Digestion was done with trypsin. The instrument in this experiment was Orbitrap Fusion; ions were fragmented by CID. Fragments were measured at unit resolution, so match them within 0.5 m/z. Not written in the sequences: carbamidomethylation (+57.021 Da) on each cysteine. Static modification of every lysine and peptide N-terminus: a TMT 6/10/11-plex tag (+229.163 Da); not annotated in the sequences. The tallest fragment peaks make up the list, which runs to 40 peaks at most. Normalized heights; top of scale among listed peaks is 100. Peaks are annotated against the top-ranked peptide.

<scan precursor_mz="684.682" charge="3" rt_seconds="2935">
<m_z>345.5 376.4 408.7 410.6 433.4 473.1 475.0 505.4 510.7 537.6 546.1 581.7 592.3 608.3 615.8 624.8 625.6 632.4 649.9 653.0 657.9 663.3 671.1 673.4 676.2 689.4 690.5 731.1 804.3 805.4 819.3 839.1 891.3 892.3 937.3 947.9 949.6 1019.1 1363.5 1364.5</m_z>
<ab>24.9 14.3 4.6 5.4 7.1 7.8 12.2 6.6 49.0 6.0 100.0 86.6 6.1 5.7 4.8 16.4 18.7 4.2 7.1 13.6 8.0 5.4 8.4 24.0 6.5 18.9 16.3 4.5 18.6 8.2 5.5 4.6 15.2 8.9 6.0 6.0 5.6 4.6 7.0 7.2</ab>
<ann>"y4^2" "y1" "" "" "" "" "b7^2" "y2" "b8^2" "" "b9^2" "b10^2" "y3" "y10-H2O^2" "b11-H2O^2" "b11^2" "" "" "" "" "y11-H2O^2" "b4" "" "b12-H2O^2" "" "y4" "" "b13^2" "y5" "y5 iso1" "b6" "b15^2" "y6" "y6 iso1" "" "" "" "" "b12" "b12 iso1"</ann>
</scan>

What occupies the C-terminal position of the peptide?
K (lysine).

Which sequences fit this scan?
SQMSGVEAAASDPSEK
Est. probability: 99%